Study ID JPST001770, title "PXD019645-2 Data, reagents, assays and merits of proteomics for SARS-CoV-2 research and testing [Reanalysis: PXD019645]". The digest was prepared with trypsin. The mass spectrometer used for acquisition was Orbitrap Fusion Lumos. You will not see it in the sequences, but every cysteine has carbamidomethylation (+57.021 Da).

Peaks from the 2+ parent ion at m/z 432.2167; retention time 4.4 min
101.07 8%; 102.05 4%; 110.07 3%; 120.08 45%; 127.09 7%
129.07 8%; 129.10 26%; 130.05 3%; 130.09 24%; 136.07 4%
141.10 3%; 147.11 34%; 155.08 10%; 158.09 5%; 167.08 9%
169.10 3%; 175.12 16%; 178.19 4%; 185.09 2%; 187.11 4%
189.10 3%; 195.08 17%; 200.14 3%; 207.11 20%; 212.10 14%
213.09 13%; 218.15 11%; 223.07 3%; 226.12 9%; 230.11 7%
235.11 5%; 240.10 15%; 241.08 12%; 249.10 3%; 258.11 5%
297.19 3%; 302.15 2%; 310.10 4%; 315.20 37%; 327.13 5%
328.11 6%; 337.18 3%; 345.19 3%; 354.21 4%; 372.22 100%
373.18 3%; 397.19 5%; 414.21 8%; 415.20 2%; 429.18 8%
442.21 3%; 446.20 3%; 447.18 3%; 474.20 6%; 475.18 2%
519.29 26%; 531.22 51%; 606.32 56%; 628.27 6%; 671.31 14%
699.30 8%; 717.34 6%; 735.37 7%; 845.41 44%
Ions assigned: 147.11 [y1 +K]; 218.15 [y2 +A]; 315.20 [y3 +P]; 372.22 [y4 +G]; 519.29 [y5 +F]; 606.32 [y6 +S]; 735.37 [y7 +E]; 258.11 [b2 +QE]; 129.10 [y1-H2O]; 130.09 [y1-NH3]; 200.14 [y2-H2O]; 297.19 [y3-H2O]; 354.21 [y4-H2O]; 240.10 [b2-H2O]; 241.08 [b2-NH3]; 327.13 [b3-H2O]; 328.11 [b3-NH3]; 474.20 [b4-H2O]; 475.18 [b4-NH3]; 531.22 [b5-H2O]; 628.27 [b6-H2O]; 699.30 [b7-H2O]; 101.07 [a1]; 230.11 [a2]; 127.09 [int GP-CO]; 141.10 [int PA-CO]; 155.08 [int GP]; 169.10 [int PA]; 207.11 [int SF-CO]; 226.12 [int GPA]; 235.11 [int SF]; 302.15 [int FGP]; 102.05 [imm(E)]; 120.08 [imm(F)]
Peptide matches:
- QESFGPAK, probability 99%
Chemical formula: C38H58N10O13 | Theoretical neutral mass: 862.4185 Da | Bonds covered: 7 of 7 | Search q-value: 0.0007 | Precursor neutral mass: 862.419 Da